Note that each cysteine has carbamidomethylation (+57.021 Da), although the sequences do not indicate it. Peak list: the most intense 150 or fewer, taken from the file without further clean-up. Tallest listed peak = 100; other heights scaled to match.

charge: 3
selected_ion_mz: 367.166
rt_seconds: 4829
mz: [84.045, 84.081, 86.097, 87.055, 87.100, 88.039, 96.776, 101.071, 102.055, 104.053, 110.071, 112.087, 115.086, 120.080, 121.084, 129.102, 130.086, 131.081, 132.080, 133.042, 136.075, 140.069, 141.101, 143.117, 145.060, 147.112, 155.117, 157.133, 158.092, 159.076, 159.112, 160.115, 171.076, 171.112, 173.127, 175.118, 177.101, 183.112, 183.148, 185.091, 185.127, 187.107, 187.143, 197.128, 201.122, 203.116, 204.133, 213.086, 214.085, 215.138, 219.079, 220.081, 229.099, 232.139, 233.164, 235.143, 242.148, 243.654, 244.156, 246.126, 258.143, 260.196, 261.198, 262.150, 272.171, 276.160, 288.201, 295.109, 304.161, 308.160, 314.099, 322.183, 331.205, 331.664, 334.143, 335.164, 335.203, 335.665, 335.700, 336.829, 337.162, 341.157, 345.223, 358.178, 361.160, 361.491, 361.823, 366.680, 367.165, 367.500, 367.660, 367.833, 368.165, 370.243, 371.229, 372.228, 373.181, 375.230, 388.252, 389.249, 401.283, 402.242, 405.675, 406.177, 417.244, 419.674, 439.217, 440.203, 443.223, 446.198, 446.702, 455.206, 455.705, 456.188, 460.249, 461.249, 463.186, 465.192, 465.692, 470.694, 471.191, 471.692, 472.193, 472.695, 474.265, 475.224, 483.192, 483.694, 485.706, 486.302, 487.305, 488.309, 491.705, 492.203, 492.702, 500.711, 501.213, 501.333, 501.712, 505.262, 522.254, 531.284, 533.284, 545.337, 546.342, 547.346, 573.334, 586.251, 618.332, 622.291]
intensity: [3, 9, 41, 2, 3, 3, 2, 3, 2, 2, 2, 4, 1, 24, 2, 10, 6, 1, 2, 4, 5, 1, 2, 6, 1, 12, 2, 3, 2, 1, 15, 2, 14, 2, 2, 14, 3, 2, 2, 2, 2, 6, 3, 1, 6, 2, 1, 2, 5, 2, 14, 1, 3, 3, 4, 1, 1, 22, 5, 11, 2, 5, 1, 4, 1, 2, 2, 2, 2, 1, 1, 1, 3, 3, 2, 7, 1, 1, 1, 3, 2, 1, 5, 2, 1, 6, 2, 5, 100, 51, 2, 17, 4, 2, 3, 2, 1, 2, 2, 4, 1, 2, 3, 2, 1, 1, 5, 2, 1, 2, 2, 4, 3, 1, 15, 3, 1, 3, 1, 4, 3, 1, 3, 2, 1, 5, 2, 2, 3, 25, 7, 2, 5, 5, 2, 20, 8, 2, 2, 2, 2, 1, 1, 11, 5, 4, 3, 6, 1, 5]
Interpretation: unknown

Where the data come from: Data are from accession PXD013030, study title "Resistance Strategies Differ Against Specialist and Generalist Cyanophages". Experimental condition: organism: Synechococcus; treatment: cyanophage infection. For digestion, trypsin was used. Instrument: Q Exactive, HCD.